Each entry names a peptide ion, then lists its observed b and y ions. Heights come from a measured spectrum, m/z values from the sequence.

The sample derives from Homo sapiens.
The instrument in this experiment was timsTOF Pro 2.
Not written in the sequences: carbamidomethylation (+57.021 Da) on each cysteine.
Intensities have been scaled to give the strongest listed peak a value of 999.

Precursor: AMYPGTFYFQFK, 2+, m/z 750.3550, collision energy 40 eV
> ion at 294.181, 395 [y2]
> ion at 422.240, 111 [y3]
> ion at 569.308, 426 [y4]
> ion at 732.372, 999 [y5]
> ion at 879.440, 376 [y6]
> ion at 980.488, 666 [y7]
> ion at 1037.509, 684 [y8]
> ion at 1134.562, 395 [y9]
> ion at 1297.625, 284 [y10]

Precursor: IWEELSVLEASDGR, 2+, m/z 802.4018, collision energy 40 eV
> ion at 300.171, 517 [b2]
> ion at 429.213, 999 [b3]
> ion at 558.256, 835 [b4]
> ion at 671.340, 488 [b5]
> ion at 1046.548, 465 [y10]
> ion at 1175.590, 375 [y11]
> ion at 1304.633, 477 [y12]

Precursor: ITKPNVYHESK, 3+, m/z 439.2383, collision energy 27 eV
> ion at 363.187, 622 [y3]
> ion at 487.241, 999 [y8^2]
> ion at 500.246, 299 [y4]
> ion at 551.288, 494 [y9^2]
> ion at 554.330, 148 [b5]
> ion at 601.812, 591 [y10^2]
> ion at 663.310, 214 [y5]
> ion at 762.378, 552 [y6]
> ion at 876.421, 245 [y7]
> ion at 973.474, 521 [y8]

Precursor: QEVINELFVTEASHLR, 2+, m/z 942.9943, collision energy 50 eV
> ion at 258.108, 569 [b2]
> ion at 357.177, 999 [b3]
> ion at 425.262, 635 [y3]
> ion at 470.261, 306 [b4]
> ion at 512.294, 926 [y4]
> ion at 583.331, 642 [y5]
> ion at 584.304, 715 [b5]
> ion at 712.374, 518 [y6]
> ion at 713.346, 795 [b6]
> ion at 813.421, 890 [y7]
> ion at 912.490, 780 [y8]
> ion at 1059.558, 438 [y9]
> ion at 1072.567, 933 [b9]
> ion at 1172.642, 474 [y10]
> ion at 1173.615, 671 [b10]
> ion at 1415.728, 175 [y12]
> ion at 1528.812, 467 [y13]

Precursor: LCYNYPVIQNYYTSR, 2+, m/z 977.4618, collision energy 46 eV
> ion at 274.122, 443 [b2]
> ion at 526.262, 277 [y4]
> ion at 551.228, 999 [b4]
> ion at 689.325, 257 [y5]
> ion at 714.292, 394 [b5]
> ion at 803.368, 250 [y6]
> ion at 910.413, 208 [b7]
> ion at 931.427, 244 [y7]
> ion at 1023.497, 355 [b8]
> ion at 1044.511, 166 [y8]
> ion at 1151.555, 202 [b9]
> ion at 1240.632, 420 [y10]

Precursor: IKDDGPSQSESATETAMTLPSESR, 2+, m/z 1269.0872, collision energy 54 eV
> ion at 357.213, 436 [b3]
> ion at 478.226, 513 [y4]
> ion at 529.262, 259 [b5]
> ion at 575.278, 908 [y5]
> ion at 688.362, 999 [y6]
> ion at 789.410, 395 [y7]
> ion at 841.405, 45 [b8]
> ion at 920.451, 704 [y8]
> ion at 991.488, 699 [y9]
> ion at 1057.480, 359 [b10]
> ion at 1092.535, 309 [y10]
> ion at 1215.549, 41 [b12]
> ion at 1480.695, 259 [y14]

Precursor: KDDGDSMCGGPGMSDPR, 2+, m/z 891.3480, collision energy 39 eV
> ion at 272.172, 999 [y2]
> ion at 359.156, 397 [b3]
> ion at 531.205, 436 [b5]
> ion at 662.293, 330 [y6]
> ion at 759.345, 32 [y7]
> ion at 873.388, 425 [y9]
> ion at 909.308, 305 [b8]
> ion at 966.329, 188 [b9]
> ion at 1023.351, 376 [b10]
> ion at 1033.419, 205 [y10]
> ion at 1251.491, 120 [y12]
> ion at 1510.524, 344 [b15]

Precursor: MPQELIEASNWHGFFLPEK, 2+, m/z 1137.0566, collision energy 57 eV
> ion at 357.159, 770 [b3]
> ion at 373.208, 999 [y3]
> ion at 486.202, 517 [b4]
> ion at 486.292, 244 [y4]
> ion at 599.286, 557 [b5]
> ion at 712.370, 358 [b6]
> ion at 780.429, 586 [y6]
> ion at 837.451, 418 [y7]
> ion at 841.412, 422 [b7]
> ion at 912.450, 646 [b8]
> ion at 974.509, 403 [y8]
> ion at 999.482, 144 [b9]
> ion at 1160.589, 611 [y9]
> ion at 1274.632, 547 [y10]
> ion at 1436.663, 323 [b12]

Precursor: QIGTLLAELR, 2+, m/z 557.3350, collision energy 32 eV
> ion at 288.203, 166 [y2]
> ion at 400.219, 400 [b4]
> ion at 488.283, 845 [y4]
> ion at 601.367, 999 [y5]
> ion at 714.451, 599 [y6]
> ion at 815.499, 430 [y7]
> ion at 872.520, 679 [y8]
> ion at 985.604, 59 [y9]

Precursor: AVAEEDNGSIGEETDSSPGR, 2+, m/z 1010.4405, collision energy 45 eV
> ion at 329.193, 999 [y3]
> ion at 371.193, 845 [b4]
> ion at 500.235, 640 [b5]
> ion at 503.257, 800 [y5]
> ion at 615.262, 519 [b6]
> ion at 618.284, 685 [y6]
> ion at 719.332, 122 [y7]
> ion at 729.305, 634 [b7]
> ion at 848.374, 621 [y8]
> ion at 873.358, 468 [b9]
> ion at 977.417, 230 [y9]
> ion at 986.443, 557 [b10]
> ion at 1034.438, 442 [y10]
> ion at 1147.523, 365 [y11]
> ion at 1172.507, 269 [b12]
> ion at 1234.555, 826 [y12]
> ion at 1291.576, 563 [y13]
> ion at 1301.549, 301 [b13]
> ion at 1405.619, 58 [y14]

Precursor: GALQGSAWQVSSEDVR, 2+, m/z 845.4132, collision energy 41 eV
> ion at 242.150, 547 [b3]
> ion at 274.187, 419 [y2]
> ion at 370.208, 415 [b4]
> ion at 389.214, 522 [y3]
> ion at 514.262, 378 [b6]
> ion at 518.257, 576 [y4]
> ion at 585.299, 999 [b7]
> ion at 605.289, 423 [y5]
> ion at 692.321, 485 [y6]
> ion at 771.378, 226 [b8]
> ion at 791.389, 563 [y7]
> ion at 899.437, 579 [b9]
> ion at 919.448, 321 [y8]
> ion at 998.505, 535 [b10]
> ion at 1085.537, 201 [b11]
> ion at 1105.527, 489 [y9]
> ion at 1176.564, 423 [y10]
> ion at 1263.596, 263 [y11]
> ion at 1320.618, 222 [y12]

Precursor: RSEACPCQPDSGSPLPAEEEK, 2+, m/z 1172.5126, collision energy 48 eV
> ion at 604.251, 406 [b5]
> ion at 605.278, 999 [y5]
> ion at 701.304, 490 [b6]
> ion at 702.330, 219 [y6]
> ion at 912.467, 535 [y8]
> ion at 989.393, 541 [b8]
> ion at 999.499, 180 [y9]
> ion at 1201.472, 122 [b10]
> ion at 1432.558, 180 [b13]

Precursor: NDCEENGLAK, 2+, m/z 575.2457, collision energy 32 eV
> ion at 218.150, 571 [y2]
> ion at 388.255, 571 [y4]
> ion at 390.108, 591 [b3]
> ion at 502.298, 556 [y5]
> ion at 631.341, 999 [y6]
> ion at 760.384, 489 [y7]
> ion at 920.414, 403 [y8]

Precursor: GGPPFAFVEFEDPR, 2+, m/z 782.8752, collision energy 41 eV
> ion at 272.172, 999 [y2]
> ion at 309.156, 311 [b4]
> ion at 456.224, 373 [b5]
> ion at 516.241, 367 [y4]
> ion at 527.261, 555 [b6]
> ion at 663.310, 321 [y5]
> ion at 674.330, 412 [b7]
> ion at 773.398, 240 [b8]
> ion at 792.352, 211 [y6]
> ion at 891.421, 165 [y7]
> ion at 902.441, 182 [b9]
> ion at 1038.489, 626 [y8]
> ion at 1109.526, 422 [y9]
> ion at 1178.552, 221 [b11]
> ion at 1256.595, 357 [y10]
> ion at 1353.647, 470 [y11]